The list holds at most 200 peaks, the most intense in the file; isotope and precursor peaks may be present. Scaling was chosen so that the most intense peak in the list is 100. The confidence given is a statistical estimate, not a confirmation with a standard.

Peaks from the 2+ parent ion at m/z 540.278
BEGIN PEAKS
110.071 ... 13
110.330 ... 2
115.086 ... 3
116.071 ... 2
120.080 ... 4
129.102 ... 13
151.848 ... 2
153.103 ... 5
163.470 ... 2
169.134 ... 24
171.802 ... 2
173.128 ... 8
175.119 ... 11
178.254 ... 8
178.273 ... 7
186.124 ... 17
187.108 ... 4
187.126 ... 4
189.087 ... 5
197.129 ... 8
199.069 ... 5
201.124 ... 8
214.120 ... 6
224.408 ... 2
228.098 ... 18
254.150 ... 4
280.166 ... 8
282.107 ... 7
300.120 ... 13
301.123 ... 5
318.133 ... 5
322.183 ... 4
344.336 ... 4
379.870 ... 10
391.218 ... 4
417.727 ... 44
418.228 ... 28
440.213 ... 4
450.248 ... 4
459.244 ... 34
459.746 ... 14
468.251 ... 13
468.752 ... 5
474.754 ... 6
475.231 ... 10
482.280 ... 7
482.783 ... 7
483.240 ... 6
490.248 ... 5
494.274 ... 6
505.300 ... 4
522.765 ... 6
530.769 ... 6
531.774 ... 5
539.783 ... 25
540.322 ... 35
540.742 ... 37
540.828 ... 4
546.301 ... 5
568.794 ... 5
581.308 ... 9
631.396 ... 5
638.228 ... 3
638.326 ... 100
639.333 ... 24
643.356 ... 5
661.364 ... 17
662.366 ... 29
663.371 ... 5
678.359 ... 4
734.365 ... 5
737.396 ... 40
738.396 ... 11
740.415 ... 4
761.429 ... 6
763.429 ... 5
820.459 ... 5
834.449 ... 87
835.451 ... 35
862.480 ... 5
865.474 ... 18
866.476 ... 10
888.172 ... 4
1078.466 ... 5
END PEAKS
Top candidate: GSTPVGSGVYR
Probability correct: 99%
Mods: none | Chemical formula: C46H74N14O16 | Monoisotopic mass: 1078.5407 Da | Backbone bonds with an ion: 7 of 10 | Source protein: Splicing factor 1 (SF1, Q15637) | Position in protein: 452-462 | Organism: Homo sapiens
What each peak is: 169.134 internal-PV-CO; 175.119 y1; 189.087 internal-ST; 197.129 internal-PV; 228.098 b3-H2O; 254.150 internal-PVG; 417.727 y8++; 418.228 y8++ isotope; 459.244 y9-H2O++; 459.746 y9-H2O++ isotope; 468.251 y9++; 468.752 y9++ isotope; 494.274 y4; 581.308 y5; 638.326 y6; 639.333 y6 isotope; 737.396 y7; 738.396 y7 isotope; 834.449 y8; 835.451 y8 isotope

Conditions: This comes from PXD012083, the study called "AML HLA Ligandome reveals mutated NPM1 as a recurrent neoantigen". Organism(s): Homo sapiens. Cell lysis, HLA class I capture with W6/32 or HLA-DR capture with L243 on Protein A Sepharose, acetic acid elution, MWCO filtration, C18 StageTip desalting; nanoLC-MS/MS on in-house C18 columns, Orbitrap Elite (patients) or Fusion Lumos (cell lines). Recorded for this sample: clinical group: acute myeloid leukemia; extract: HLA-bound peptides (immunoprecipitation). Enzyme field: none; sample not digested. The fragments were produced by HCD.